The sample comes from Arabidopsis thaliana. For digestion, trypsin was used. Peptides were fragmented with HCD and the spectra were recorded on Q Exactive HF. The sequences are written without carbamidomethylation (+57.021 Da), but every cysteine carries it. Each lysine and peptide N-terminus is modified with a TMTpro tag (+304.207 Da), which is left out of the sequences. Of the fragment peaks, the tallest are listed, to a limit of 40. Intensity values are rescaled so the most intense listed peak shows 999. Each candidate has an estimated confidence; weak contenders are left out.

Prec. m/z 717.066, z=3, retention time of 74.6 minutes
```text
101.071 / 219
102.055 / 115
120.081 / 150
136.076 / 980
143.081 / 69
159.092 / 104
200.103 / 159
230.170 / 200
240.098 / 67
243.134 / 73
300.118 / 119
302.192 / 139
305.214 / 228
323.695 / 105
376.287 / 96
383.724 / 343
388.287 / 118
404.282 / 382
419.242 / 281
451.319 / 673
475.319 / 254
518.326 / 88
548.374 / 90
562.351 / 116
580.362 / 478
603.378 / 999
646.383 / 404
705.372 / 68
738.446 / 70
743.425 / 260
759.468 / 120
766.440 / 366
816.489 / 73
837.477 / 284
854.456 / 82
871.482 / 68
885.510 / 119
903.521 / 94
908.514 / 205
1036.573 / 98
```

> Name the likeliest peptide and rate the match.
VAQYAAQLEQYEK
Confidence in the match: confident
Runners-up: none found

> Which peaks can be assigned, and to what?
603.378: b3
136.076: Y immonium
451.319: y1
580.362: y2
404.282: b1
766.440: b4
837.477: b5
743.425: y3
475.319: b2
305.214: intact tag
101.071: Q immonium
908.514: b6
200.103: AQ internal
562.351: y2-H2O
102.055: E immonium
1036.573: b7
376.287: a1
854.456: y4-NH3
243.134: LE internal
738.446: a4
143.081: AA internal
871.482: y4